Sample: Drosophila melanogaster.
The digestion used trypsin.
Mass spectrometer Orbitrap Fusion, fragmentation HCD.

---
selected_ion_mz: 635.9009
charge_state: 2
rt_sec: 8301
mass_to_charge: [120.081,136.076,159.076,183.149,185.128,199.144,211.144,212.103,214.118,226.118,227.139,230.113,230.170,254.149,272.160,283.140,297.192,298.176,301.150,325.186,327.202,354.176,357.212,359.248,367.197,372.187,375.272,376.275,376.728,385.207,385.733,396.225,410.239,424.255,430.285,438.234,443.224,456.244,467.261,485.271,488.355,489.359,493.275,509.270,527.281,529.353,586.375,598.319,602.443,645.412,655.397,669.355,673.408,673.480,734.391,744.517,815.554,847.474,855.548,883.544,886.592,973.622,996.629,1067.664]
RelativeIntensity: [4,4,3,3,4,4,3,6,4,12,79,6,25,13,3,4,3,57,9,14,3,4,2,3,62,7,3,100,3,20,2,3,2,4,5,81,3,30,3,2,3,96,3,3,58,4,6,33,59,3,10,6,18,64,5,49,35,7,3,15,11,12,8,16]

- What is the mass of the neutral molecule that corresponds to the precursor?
  1269.787 Da, obtained as 2 × (m/z − 1.00728).

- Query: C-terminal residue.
  K, that is, lysine.

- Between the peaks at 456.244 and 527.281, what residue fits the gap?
  That is a gap of 71.037, so it matches alanine (A) (residue mass 71.037).

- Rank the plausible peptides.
  1. [+42.0106]-ALASAAAALLK[+229.1629] (confident, 99%)

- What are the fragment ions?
    159.076 internal AS
  185.128 internal LA
  199.144 a2
  212.103 internal ASA-H2O
  214.118 internal AAA
  227.139 b2
  230.113 internal ASA
  230.170 intact tag
  254.149 internal LAS-H2O
  272.160 internal LAS
  298.176 b3
  301.150 internal ASAA
  327.202 internal AAAL
  357.212 a4
  359.248 y1-NH3
  367.197 b4-H2O
  376.275 y1
  385.207 b4
  438.234 b5-H2O
  456.244 b5
  489.359 y2
  509.270 b6-H2O
  527.281 b6
  598.319 b7
  602.443 y3
  669.355 b8
  673.480 y4
  744.517 y5
  815.554 y6
  886.592 y7
  973.622 y8

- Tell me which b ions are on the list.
  b2, b3, b4, b5, b6, b7 and b8.